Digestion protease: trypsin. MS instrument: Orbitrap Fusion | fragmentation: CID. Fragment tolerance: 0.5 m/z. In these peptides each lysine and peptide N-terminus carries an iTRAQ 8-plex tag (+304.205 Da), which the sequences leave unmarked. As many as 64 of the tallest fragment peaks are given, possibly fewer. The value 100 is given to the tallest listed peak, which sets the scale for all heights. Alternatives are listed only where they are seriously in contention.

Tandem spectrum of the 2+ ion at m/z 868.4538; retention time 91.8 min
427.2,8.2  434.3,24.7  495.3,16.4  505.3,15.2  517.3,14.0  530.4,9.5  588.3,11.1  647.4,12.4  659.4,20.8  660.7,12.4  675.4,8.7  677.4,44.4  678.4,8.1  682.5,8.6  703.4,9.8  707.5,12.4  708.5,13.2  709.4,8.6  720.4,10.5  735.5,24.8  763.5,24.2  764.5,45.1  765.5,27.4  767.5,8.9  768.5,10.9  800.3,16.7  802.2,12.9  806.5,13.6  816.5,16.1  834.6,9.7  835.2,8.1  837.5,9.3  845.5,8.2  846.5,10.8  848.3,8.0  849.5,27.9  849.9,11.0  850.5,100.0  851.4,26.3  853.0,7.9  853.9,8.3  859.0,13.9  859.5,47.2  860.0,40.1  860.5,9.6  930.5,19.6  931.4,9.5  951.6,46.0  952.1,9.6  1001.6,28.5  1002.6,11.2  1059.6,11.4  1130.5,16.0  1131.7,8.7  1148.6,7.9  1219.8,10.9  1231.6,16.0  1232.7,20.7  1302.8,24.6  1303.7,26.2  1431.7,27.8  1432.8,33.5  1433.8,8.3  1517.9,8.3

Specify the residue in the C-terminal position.
Arginine, i.e. R.

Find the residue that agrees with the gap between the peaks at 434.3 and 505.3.
For a gap of 71.0, the match is alanine (A), with residue mass 71.0.

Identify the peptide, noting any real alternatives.
EATEAATVAAAAEAR
Match probability: 99%

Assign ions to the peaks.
{"y5": 517.3, "y7": 659.4, "y10": 930.5, "y11": 1001.6, "y13": 1231.6, "y14": 1302.8, "b1": 434.3, "b2": 505.3, "b4": 735.5, "b5": 806.5, "b9": 1148.6, "b10": 1219.8, "b8-18": 1059.6, "a4": 707.5, "a6": 849.5, "y6 or b3-18": 588.3, "y12 or b9-18": 1130.5, "y10 M+1": 931.4, "y11 M+1": 1002.6}

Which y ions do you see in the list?
y5, y7, y10, y11, y13 and y14.

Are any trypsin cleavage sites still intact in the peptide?
None were missed.